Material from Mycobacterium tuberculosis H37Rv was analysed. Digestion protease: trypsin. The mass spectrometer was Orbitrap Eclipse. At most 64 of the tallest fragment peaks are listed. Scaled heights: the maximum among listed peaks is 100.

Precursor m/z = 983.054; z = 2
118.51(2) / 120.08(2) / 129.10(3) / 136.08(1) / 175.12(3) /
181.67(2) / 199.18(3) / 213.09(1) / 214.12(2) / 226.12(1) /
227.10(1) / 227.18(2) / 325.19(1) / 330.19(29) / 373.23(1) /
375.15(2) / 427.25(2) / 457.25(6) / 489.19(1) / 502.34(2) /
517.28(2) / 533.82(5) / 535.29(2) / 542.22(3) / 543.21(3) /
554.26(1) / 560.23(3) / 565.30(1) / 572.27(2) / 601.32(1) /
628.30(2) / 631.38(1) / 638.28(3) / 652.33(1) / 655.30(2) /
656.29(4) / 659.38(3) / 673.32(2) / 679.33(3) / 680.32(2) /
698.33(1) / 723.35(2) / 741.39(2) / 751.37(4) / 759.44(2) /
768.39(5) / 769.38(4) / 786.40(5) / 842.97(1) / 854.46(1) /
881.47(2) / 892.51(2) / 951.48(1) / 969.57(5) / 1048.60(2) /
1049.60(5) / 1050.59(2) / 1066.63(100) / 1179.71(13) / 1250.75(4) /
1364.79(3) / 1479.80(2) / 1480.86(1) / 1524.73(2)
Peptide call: LLTGTDNALPPLQETLLR
Probability correct: 99%
Molecular formula: C87H149N23O28 | Matched intensity: 60% | Bond coverage: 11 of 17 | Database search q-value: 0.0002 | Protein: Uncharacterized NTE family protein Rv2565 (Rv2565, P9WIY7) | Protein positions: 507-524 | Species: Mycobacterium tuberculosis | Precursor neutral mass: 1964.093 Da
Matched peaks: 175.12 [y1], 502.34 [y4], 631.38 [y5], 759.44 [y6], 969.57 [y8], 1066.63 [y9], 533.82 [y9++], 1179.71 [y10], 1250.75 [y11], 1364.79 [y12], 1479.80 [y13], 227.18 [b2], 601.32 [b6], 786.40 [b8], 1048.60 [y9-H2O], 1049.60 [y9-NH3], 698.33 [b7-NH3], 768.39 [b8-H2O], 769.38 [b8-NH3], 881.47 [b9-H2O], 199.18 [a2], 375.15 [internal TGTD], 565.30 [internal PPLQE]